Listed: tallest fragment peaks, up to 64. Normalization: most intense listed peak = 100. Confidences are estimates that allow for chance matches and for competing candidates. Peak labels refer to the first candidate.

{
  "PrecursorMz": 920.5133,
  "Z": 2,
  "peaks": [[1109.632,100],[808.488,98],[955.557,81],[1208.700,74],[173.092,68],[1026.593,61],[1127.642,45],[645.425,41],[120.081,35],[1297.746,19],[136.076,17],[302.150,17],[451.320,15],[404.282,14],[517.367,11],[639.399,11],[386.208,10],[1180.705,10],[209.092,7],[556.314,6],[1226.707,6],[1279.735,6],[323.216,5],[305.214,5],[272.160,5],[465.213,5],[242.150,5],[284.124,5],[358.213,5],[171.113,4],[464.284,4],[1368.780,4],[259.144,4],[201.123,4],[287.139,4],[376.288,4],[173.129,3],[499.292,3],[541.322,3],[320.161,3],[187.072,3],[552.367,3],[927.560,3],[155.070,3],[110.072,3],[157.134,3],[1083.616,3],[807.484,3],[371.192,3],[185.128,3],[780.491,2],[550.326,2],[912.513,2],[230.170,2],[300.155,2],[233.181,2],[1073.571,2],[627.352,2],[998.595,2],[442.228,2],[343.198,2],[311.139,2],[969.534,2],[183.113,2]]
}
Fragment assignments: 173.092 (y2); 404.282 (b1); 517.367 (b2); 645.425 (b3); 808.488 (b4); 955.557 (b5); 1026.593 (b6); 1127.642 (b7); 1226.707 (b8); 1297.746 (b9); 1368.780 (b10); 284.124 (y3-18); 1109.632 (b7-18); 1208.700 (b8-18); 1279.735 (b9-18); 376.288 (a1); 780.491 (a4); 927.560 (a5); 998.595 (a6); 157.134 (AI-28 internal); 171.113 (VA internal); 173.129 (TV-28 internal); 183.113 (TV-18 internal); 185.128 (AI internal); 187.072 (GE internal); 201.123 (TV internal); 242.150 (IQ internal); 272.160 (ATV internal); 300.155 (IGE internal); 302.150 (FAT-18 internal); 311.139 (YF internal); 320.161 (FAT internal); 343.198 (ATVA internal); 371.192 (AIGE internal); 120.081 (immonium F); 136.076 (immonium Y); 305.214 (tag ion)
Peptide call: [TMTpro]-VIQYFATVAAIGEPG
Confidence: 99%
Alternative assignments: none in contention
Elemental formula: C80[13C]7H135N17[15N]2O24; Matched intensity: 86%; Bond coverage: 11 of 14; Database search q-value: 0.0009; Neutral mass: 1839.012 Da; Peptide ends: one end was not made by the enzyme; Stretches of unproven order: I11-E13, P14-G15

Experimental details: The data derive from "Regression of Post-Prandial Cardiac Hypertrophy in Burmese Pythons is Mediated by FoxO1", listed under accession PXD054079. Sample from Python bivittatus. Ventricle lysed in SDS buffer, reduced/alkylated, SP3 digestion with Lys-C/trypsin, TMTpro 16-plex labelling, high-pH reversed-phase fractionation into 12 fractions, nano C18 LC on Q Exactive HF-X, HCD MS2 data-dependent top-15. Sample conditions: material: heart ventricle tissue; mixed: pooled feeding timepoints (TMT multiplex). Enzyme used for proteolysis: trypsin. Tandem mass spectra were obtained on Q Exactive HF-X. Where isotope peaks gave a fragment's charge, it was converted to its singly charged m/z.